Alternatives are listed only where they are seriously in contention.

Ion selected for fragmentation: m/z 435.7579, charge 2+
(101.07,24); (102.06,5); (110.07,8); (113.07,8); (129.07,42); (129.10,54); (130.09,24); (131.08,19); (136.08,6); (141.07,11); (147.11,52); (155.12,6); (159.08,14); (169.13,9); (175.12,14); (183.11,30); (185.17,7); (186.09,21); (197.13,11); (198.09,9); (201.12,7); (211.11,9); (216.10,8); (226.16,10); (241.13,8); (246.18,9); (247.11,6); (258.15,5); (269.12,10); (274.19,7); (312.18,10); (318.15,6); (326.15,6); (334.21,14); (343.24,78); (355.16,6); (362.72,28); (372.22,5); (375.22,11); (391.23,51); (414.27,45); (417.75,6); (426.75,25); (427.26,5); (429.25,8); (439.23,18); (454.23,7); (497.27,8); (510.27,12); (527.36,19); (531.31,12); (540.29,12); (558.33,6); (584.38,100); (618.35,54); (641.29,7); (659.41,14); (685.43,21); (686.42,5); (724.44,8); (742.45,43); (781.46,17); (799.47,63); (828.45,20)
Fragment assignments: 147.11: y1; 246.18: y2; 343.24: y3; 414.27: y4; 527.36: y5; 584.38: y6; 685.43: y7; 742.45: y8; 799.47: y9; 129.07: b2; 186.09: b3; 129.10: y1-H2O; 130.09: y1-NH3; 334.21: y7-H2O++; 724.44: y8-H2O; 362.72: y8-H2O++; 781.46: y9-H2O; 391.23: y9-H2O++; 269.12: b4-H2O; 326.15: b5-H2O; 439.23: b6-H2O; 510.27: b7-H2O; 101.07: a2; 426.75: p-H2O++; 131.08: internal GT-CO; 141.07: internal GT-H2O; 159.08: internal GT; 169.13: internal PV-CO; 197.13: internal PV; 198.09: internal GGT-H2O; 216.10: internal GGT
Best candidate: AGGTGLAPVK, near certain
Modifications: none
Precursor mass error: +4.8 ppm
Share of listed intensity explained: 72%
Bonds covered: 9 of 9
Source protein: Cytochrome-c3 hydrogenase, gamma subunit (DEACI_4026, A0A8S0VYM7)
Neutral mass: 869.501 Da
Cleavage: one end was not made by the enzyme
Residues whose order the peaks leave open: none

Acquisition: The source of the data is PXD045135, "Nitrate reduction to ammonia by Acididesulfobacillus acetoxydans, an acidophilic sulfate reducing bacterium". Species sampled: Acididesulfobacillus acetoxydans. Enzymatic digestion was performed using trypsin. Measured on Orbitrap Exploris 480 (HCD).